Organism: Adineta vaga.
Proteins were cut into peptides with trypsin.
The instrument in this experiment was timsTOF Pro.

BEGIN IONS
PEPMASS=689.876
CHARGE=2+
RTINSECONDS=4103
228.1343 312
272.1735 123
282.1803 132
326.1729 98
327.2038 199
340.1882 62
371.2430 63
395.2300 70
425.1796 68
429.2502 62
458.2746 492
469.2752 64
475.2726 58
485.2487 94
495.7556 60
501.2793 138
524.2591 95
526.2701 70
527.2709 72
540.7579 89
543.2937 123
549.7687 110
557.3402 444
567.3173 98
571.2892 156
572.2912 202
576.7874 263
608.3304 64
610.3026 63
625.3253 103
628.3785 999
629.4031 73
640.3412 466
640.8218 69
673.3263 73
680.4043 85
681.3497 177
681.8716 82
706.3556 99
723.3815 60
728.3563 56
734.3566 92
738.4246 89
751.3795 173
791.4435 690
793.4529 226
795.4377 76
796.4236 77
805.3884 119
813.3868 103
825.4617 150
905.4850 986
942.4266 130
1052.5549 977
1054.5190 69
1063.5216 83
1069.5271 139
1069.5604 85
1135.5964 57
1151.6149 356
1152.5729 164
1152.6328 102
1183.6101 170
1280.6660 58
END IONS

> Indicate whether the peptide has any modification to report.
No reportable modification.

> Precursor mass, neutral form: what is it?
Computed: 1377.737 Da. Method: (m/z − 1.00728) × 2.

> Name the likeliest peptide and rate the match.
LNVFNYAVSVPR (99%)

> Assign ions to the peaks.
228.1343 (b2); 272.1735 (y2); 327.2038 (b3); 371.2430 (y3); 425.1796 (FNY internal); 458.2746 (y4); 557.3402 (y5); 567.3173 (y10-H2O^2+); 571.2892 (b5-NH3); 628.3785 (y6); 723.3815 (a6); 734.3566 (b6-NH3); 751.3795 (b6); 791.4435 (y7); 805.3884 (b7-NH3); 905.4850 (y8); 1052.5549 (y9); 1151.6149 (y10)

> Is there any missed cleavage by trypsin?
Count: 0.

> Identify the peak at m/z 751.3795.
m/z 751.3795 corresponds to b6, i.e. the first 6 residues (LNVFNY), charge 1+.